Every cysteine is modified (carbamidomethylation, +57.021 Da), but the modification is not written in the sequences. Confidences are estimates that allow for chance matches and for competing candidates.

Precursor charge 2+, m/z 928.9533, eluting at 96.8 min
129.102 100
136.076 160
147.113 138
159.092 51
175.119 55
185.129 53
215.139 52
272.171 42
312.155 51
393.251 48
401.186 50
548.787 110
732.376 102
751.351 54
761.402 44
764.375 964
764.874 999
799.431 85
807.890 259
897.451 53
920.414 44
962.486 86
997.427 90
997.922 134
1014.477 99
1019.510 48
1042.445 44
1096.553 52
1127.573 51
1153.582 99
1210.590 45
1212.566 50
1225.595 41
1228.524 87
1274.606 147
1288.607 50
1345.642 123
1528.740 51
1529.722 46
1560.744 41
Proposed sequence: EISPGVM[Oxidation]IDTEEFFVK (90%)
Calculated mass: 1855.8914 Da | Precursor mass error: +0.4 ppm | Intensity explained: 62% | Source protein: Chromodomain-helicase-DNA-binding protein 9 (CHD9, Q3L8U1) | Taxon: Homo sapiens | Order taken from the database: E1-I2, P4-V6, D9-F13, F14-V15
Fragment annotation: 129.102 y1-H2O+, 147.113 y1+, 215.139 a2+, 312.155 b3-H2O+, 393.251 y3+, 401.186 int. PGVM[Oxidation], 732.376 y13-CH4SO++, 764.375 y13++, 764.874 y13++ M+1, 807.890 y14++, 1014.477 y8+, 1127.573 y9+, 1274.606 y10+

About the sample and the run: Sample species: Homo sapiens. Proteolysis: trypsin. The fragmentation method was HCD.